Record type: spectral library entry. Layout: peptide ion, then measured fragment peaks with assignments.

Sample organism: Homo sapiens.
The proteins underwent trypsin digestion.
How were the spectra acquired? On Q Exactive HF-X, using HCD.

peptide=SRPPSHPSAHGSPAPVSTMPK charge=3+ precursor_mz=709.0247
(146.992 m/z, 0.03)
(147.004 m/z, 0.03)
(147.113 m/z, 0.05) y1
(186.123 m/z, 0.18)
(195.087 m/z, 0.03)
(221.910 m/z, 0.04)
(226.154 m/z, 0.05) y2-18
(227.113 m/z, 0.06) b2-17
(244.140 m/z, 0.04) b2
(244.166 m/z, 0.25) y2
(275.207 m/z, 0.10)
(332.228 m/z, 0.11)
(349.186 m/z, 0.18)
(352.316 m/z, 0.03)
(352.505 m/z, 0.04)
(353.034 m/z, 0.03)
(378.166 m/z, 0.05)
(435.185 m/z, 0.13)
(450.225 m/z, 0.03) b9-18^2
(477.282 m/z, 0.03)
(495.291 m/z, 1.00)
(513.768 m/z, 0.07)
(527.764 m/z, 0.04) b10^2
(556.275 m/z, 0.04) b11^2
(563.282 m/z, 0.17) y5
(581.296 m/z, 0.10)
(590.785 m/z, 0.05) b12-18^2
(599.791 m/z, 0.04) b12^2
(600.293 m/z, 0.05) b12^2 M+1
(610.324 m/z, 0.04)
(627.343 m/z, 0.03)
(662.336 m/z, 0.10) b6
(676.881 m/z, 0.03)
(677.390 m/z, 0.03)
(683.832 m/z, 0.11) b14^2
(691.382 m/z, 0.13)
(700.357 m/z, 0.03)
(700.840 m/z, 0.03)
(703.021 m/z, 0.04) prec-18^3
(732.371 m/z, 0.05) b15^2
(759.403 m/z, 0.04)
(781.895 m/z, 0.03) b16^2
(782.398 m/z, 0.03) b16^2 M+1
(816.405 m/z, 0.04) b17-18^2
(825.919 m/z, 0.03)
(857.920 m/z, 0.05)
(858.419 m/z, 0.07)
(866.928 m/z, 0.08) b18-18^2
(876.428 m/z, 0.04)
(917.451 m/z, 0.03) b9
(918.455 m/z, 0.04)
(927.495 m/z, 0.09) y9
(928.485 m/z, 0.03)
(932.445 m/z, 0.05) b19-18^2
(932.959 m/z, 0.03)
(941.458 m/z, 0.07) b19^2
(941.967 m/z, 0.09) b19^2 M+1
(1014.535 m/z, 0.04) y10
(1071.548 m/z, 0.06) y11
(1099.531 m/z, 0.07)
(1269.589 m/z, 0.03)
(1411.193 m/z, 0.03)
(2031.750 m/z, 0.03)
(2034.195 m/z, 0.03)
ID confidence: very strong, 99%

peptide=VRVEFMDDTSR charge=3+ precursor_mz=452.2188
(97.065 m/z, 0.08)
(101.071 m/z, 0.08)
(102.055 m/z, 0.23) E immonium
(104.053 m/z, 1.00) M immonium
(107.050 m/z, 0.08)
(110.072 m/z, 0.26)
(120.081 m/z, 0.75) b2-17^2
(129.102 m/z, 0.86)
(130.086 m/z, 0.29)
(136.076 m/z, 0.39)
(143.118 m/z, 0.12)
(147.044 m/z, 0.41)
(147.113 m/z, 0.46)
(156.089 m/z, 0.08)
(169.133 m/z, 0.97)
(173.128 m/z, 0.13)
(175.118 m/z, 0.29) y1
(183.113 m/z, 0.07)
(188.074 m/z, 0.14)
(197.128 m/z, 0.16)
(199.180 m/z, 0.10)
(200.139 m/z, 0.10)
(201.123 m/z, 0.09)
(204.134 m/z, 0.10)
(215.138 m/z, 0.38)
(217.137 m/z, 0.78)
(221.159 m/z, 0.09)
(233.095 m/z, 0.34)
(243.134 m/z, 0.12)
(245.129 m/z, 0.14)
(258.144 m/z, 0.10)
(261.090 m/z, 0.46)
(261.155 m/z, 0.19)
(262.152 m/z, 0.10) y2
(275.170 m/z, 0.07)
(282.180 m/z, 0.07)
(313.679 m/z, 0.12)
(318.175 m/z, 0.08)
(320.715 m/z, 0.09)
(362.202 m/z, 0.13)
(363.198 m/z, 0.36) y3
(374.176 m/z, 0.07)
(376.218 m/z, 0.27)
(397.645 m/z, 0.15)
(426.709 m/z, 0.11)
(478.224 m/z, 0.22) y4
(484.285 m/z, 0.41) b4
(489.294 m/z, 0.12)
(492.260 m/z, 0.32)
(495.218 m/z, 0.08)
(547.776 m/z, 0.49)
(556.785 m/z, 0.17)
(564.756 m/z, 0.14)
(593.253 m/z, 0.49) y5
(603.360 m/z, 0.13) a5
(606.253 m/z, 0.08)
(622.303 m/z, 0.24)
(626.372 m/z, 0.24)
(631.355 m/z, 0.48) b5
(691.355 m/z, 0.08)
(741.383 m/z, 0.14)
(870.429 m/z, 0.22)
(983.509 m/z, 0.25)
(1112.546 m/z, 0.08)
ID confidence: very strong, 99%